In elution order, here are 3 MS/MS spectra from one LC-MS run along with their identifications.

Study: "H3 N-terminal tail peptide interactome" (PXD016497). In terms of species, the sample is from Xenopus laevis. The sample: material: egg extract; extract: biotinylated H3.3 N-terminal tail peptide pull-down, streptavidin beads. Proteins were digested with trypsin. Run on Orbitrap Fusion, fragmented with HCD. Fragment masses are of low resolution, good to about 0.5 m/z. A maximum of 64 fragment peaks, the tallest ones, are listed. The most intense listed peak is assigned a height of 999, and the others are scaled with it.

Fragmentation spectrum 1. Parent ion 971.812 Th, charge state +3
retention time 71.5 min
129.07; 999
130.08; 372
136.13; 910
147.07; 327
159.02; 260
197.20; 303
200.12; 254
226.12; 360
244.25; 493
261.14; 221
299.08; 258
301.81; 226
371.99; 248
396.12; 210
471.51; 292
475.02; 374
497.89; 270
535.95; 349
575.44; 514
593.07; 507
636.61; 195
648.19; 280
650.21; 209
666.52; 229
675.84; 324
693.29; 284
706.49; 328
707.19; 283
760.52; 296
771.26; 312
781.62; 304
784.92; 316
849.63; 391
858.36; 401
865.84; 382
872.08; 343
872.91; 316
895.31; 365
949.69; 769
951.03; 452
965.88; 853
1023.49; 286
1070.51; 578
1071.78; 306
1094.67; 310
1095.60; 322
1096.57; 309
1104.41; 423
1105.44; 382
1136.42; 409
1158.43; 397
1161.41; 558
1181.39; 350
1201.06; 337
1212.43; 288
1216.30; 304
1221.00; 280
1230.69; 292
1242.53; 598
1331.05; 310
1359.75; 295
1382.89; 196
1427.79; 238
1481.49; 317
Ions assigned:
147.07 → y1 +K
475.02 → y4 +WAA
1070.51 → y10
650.21 → y12^2 +NN
1023.49 → y18^2
1104.41 → y19^2 +Y
1161.41 → y20^2 +L
1242.53 → y21^2 +Y
301.81 → b3 +DAD
593.07 → b5 +KY
865.84 → b14^2
200.12 → y2-H2O
965.88 → precursor-H2O^3
136.13 → imm(Y)
159.02 → imm(W)
Putative peptide: DADKYLYVDRNYVNNPLAQADWAAK - 90%
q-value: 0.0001

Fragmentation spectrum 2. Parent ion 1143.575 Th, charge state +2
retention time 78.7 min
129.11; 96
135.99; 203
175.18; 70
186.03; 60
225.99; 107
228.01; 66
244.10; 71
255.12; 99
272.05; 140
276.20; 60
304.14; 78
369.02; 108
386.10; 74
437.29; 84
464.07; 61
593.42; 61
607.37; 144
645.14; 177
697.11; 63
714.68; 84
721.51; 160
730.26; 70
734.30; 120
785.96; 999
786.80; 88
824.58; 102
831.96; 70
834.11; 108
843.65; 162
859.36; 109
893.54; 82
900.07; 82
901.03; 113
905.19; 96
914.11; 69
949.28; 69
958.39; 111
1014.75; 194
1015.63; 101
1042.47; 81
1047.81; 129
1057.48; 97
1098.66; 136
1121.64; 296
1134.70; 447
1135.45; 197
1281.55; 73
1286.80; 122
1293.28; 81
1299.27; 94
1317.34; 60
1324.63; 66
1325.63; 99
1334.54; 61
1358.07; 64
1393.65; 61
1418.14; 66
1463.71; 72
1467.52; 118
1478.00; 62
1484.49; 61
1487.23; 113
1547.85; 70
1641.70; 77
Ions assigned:
175.18 → y1 +R
272.05 → y2 +P
386.10 → y3 +N
645.14 → y5 +MQ
859.36 → y7 +TI
958.39 → y8 +V
1057.48 → y9 +V
607.37 → y10^2 +R
721.51 → y12^2 +VE
785.96 → y13^2 +E
843.65 → y14^2 +D
129.11 → b2 +AG
1641.70 → b15
255.12 → y2-NH3
369.02 → y3-NH3
1324.63 → y11-H2O
1325.63 → y11-NH3
1134.70 → precursor-H2O^2
Putative peptide: AGELTEDEVERVVTIMQNPR - 99%
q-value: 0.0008 | Source protein: Small ribosomal subunit protein uS13 (rps18.L, Q6NTT2) | Residues: 56-75

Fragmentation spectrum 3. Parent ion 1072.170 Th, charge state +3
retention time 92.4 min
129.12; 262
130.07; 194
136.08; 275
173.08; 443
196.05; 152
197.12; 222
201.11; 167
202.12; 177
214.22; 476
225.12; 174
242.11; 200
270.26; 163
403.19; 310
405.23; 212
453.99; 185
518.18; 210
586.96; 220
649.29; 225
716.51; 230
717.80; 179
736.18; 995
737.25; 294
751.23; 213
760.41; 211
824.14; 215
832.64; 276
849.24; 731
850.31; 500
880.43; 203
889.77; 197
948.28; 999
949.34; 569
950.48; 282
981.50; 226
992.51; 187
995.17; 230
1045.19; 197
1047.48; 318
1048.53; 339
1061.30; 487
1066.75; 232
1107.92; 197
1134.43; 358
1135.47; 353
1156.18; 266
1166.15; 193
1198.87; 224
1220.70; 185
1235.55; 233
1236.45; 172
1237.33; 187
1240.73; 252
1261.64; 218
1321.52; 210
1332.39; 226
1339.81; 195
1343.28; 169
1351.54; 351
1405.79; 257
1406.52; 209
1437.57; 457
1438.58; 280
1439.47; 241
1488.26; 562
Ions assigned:
403.19 → y3 +NNR
202.12 → y3^2
518.18 → y4 +D
649.29 → y5 +M
736.18 → y6 +S
849.24 → y7 +L
948.28 → y8 +V
1047.48 → y9 +V
1134.43 → y10 +S
1235.55 → y11 +T
1437.57 → y13 +SD
1405.79 → y24^2
242.11 → b2 +QL
405.23 → b3 +Y
1061.30 → b8
1321.52 → b10 +EM
832.64 → b13^2 +QSQ
889.77 → b14^2 +I
1406.52 → b24^2
880.43 → b14-H2O^2
981.50 → b16-H2O^2
214.22 → a2
136.08 → imm(Y)
737.25 → y6 M+1
850.31 → y7 M+1
949.34 → y8 M+1
1236.45 → y11 M+1
1438.58 → y13 M+1
Putative peptide: QLYEEELREMQSQISDTSVVLSMDNNR - 98%
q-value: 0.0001